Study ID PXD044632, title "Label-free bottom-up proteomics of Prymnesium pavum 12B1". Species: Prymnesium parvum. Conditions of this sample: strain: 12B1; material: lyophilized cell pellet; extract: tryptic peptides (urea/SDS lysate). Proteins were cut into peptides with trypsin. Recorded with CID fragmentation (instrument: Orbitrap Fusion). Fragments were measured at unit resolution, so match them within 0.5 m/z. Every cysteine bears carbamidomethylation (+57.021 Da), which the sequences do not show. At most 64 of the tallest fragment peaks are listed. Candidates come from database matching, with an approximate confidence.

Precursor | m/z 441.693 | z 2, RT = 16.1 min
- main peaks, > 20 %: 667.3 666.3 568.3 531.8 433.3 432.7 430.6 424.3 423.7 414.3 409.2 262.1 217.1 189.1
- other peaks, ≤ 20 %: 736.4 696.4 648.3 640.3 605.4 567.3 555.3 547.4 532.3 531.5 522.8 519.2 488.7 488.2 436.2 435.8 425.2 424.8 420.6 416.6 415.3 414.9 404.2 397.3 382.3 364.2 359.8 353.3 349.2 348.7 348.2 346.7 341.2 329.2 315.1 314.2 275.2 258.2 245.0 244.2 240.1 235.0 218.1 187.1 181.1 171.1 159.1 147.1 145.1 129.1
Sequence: TDFDEQK
Confidence: 98%
Mods: none; Calculated mass: 881.3767 Da; Neutral mass: 881.371 Da
Peak annotations: 666.3 [y5], 432.7 [p-18(2+)], 217.1 [b2], 667.3 [y5 13C], 189.1 [a2], 519.2 [y4], 129.1 [y1-18], 275.2 [y2], 736.4 [b6], 648.3 [y5-18], 258.2 [y2-17], 364.2 [b3], 404.2 [y3], 147.1 [y1]